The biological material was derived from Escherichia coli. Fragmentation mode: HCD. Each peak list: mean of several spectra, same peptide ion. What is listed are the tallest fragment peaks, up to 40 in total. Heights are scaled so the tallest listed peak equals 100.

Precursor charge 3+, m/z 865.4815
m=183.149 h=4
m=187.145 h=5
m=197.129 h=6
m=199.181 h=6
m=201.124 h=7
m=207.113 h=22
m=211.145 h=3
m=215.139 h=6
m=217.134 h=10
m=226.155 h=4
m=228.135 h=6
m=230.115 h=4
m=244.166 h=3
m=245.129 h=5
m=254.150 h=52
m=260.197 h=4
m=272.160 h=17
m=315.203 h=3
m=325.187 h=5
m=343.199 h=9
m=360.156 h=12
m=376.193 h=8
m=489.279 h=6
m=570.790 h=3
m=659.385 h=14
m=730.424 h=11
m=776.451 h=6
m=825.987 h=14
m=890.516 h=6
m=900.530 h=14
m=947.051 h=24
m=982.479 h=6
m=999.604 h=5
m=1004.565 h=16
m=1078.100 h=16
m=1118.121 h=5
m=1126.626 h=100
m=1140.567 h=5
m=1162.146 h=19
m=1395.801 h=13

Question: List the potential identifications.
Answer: GTIAPFDLEVRPGEIVGLAGLLGSGR (prob. 99%)

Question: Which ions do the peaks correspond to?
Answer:
187.145: internal TI-CO
197.129: internal TI-H2O
215.139: internal TI
217.134: internal PF-CO
244.166: a3
245.129: internal PF
254.150: b3-H2O
272.160: b3
315.203: a4
325.187: b4-H2O
343.199: b4
360.156: internal PFD
376.193: y4
489.279: y5
659.385: y7
730.424: y8
776.451: y16²⁺
825.987: y17²⁺
890.516: y18²⁺
900.530: y10
947.051: y19²⁺
999.604: y11
1004.565: y20²⁺
1078.100: y21²⁺
1118.121: y22-NH3²⁺
1126.626: y22²⁺
1162.146: y23²⁺
1395.801: y15

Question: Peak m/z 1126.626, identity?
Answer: The peak at m/z 1126.626 belongs to y22²⁺, i.e. the last 22 residues (PFDLEVRPGEIVGLAGLLGSGR), charge 2+.